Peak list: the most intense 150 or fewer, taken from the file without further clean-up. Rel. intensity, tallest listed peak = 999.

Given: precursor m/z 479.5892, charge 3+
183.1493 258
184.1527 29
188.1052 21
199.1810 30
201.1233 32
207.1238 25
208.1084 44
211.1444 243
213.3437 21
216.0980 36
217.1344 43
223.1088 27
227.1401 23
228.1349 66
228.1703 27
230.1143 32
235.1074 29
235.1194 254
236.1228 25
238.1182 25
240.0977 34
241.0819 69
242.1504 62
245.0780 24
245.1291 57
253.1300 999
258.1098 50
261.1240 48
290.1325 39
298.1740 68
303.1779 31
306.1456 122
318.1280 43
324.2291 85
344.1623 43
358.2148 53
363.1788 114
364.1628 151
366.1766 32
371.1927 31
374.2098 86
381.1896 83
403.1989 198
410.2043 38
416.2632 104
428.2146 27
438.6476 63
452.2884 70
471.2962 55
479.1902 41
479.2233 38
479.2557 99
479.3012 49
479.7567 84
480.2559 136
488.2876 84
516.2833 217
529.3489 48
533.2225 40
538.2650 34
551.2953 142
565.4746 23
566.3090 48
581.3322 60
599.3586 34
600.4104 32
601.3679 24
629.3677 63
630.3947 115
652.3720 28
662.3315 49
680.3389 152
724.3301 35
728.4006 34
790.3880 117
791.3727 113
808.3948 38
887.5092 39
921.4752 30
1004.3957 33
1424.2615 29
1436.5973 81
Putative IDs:
- SAFPLLQEAVQPH	99%
PTMs: none | Molecular formula: C66H101N17O19 | Calculated monoisotopic mass: 1435.7460 Da | Share of listed intensity explained: 67% | From protein: DNA-directed RNA polymerase I subunit RPA135 (RPA135, P22138) | Residues: 33-45 | Taxon: Saccharomyces cerevisiae | Termini: one end was not made by the enzyme | Residues the ladder does not order: S1-F3, A9-V10, P12-H13
Fragment matches: 253.1300 [y2], 381.1896 [y3], 551.2953 [y5], 680.3389 [y6], 808.3948 [y7], 921.4752 [y8], 566.3090 [y10++], 306.1456 [b3], 403.1989 [b4], 516.2833 [b5], 629.3677 [b6], 235.1194 [y2-H2O], 363.1788 [y3-H2O], 364.1628 [y3-NH3], 662.3315 [y6-H2O], 790.3880 [y7-H2O], 791.3727 [y7-NH3], 488.2876 [a5], 183.1493 [PL-CO internal], 211.1444 [PL internal], 217.1344 [FP-CO internal], 228.1349 [VQ internal], 230.1143 [QE-CO internal], 240.0977 [QE-H2O internal], 242.1504 [LQ internal], 245.1291 [FP internal], 258.1098 [QE internal], 324.2291 [PLL internal], 358.2148 [FPL internal], 371.1927 [LQE internal], 428.2146 [QEAV internal], 452.2884 [PLLQ internal], 471.2962 [FPLL internal], 581.3322 [PLLQE internal], 652.3720 [PLLQEA internal], 184.1527 [PL-CO internal M+1], 236.1228 [y2-H2O M+1]

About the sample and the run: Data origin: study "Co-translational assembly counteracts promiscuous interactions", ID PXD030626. Species sampled: Saccharomyces cerevisiae. Sample conditions: material: affinity pull-down eluate. The protease here was trypsin. Instrument used: Orbitrap Fusion Lumos. These are deconvoluted peaks, so an ion of higher charge, the precursor included, can appear at its 1+ m/z.